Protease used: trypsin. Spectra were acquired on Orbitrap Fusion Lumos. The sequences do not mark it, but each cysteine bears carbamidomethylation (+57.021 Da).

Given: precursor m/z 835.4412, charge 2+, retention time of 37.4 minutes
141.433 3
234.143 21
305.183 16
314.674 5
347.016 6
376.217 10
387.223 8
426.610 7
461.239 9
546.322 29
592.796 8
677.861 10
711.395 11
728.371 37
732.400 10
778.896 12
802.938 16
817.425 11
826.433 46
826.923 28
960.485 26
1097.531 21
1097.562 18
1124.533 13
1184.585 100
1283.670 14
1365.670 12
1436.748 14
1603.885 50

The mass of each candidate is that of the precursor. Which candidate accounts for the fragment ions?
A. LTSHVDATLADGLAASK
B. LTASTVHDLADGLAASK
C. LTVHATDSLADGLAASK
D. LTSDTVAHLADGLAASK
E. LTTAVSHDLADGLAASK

Answer: E

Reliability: 99%
Explained peaks: {"234.143": "y2", "305.183": "y3", "376.217": "y4", "387.223": "b4", "546.322": "y6", "592.796": "y12++", "677.861": "y14++", "728.371": "y15++", "778.896": "y16++", "826.433": "p-H2O++", "826.923": "p-NH3++", "960.485": "y10", "1097.562": "y11", "1184.585": "y12", "1283.670": "y13", "1436.748": "b15"}